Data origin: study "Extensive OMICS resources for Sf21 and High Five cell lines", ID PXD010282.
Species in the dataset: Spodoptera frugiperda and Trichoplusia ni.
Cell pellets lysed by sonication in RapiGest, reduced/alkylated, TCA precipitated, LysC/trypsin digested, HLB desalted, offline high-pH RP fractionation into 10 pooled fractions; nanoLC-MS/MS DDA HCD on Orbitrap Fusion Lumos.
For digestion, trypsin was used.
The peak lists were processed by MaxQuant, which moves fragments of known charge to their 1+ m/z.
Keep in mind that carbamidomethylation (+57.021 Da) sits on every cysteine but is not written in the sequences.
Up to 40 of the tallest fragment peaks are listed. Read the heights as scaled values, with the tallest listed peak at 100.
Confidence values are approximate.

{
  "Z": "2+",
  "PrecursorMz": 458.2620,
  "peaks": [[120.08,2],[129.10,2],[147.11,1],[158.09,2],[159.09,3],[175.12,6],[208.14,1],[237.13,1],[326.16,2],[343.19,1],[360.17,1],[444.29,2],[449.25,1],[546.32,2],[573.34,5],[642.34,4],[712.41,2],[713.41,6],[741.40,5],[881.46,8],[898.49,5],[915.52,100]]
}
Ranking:
1. WRELGVR [0.99]
Calculated mass: 914.5086 Da
Explained intensity: 85%
Bond coverage: 4 of 6
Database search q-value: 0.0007
Protein's organism: Trichoplusia ni
Stretches of unproven order: W1-R2, L4-G5
Assigned peaks:
* 158.09 = y1-NH3
* 159.09 = immonium W
* 175.12 = y1
* 326.16 = b2-NH3
* 343.19 = b2
* 444.29 = y4
* 449.25 = precursor-H2O++
* 573.34 = y5
* 642.34 = b5
* 712.41 = y6-NH3
* 713.41 = a6
* 741.40 = b6
* 915.52 = precursor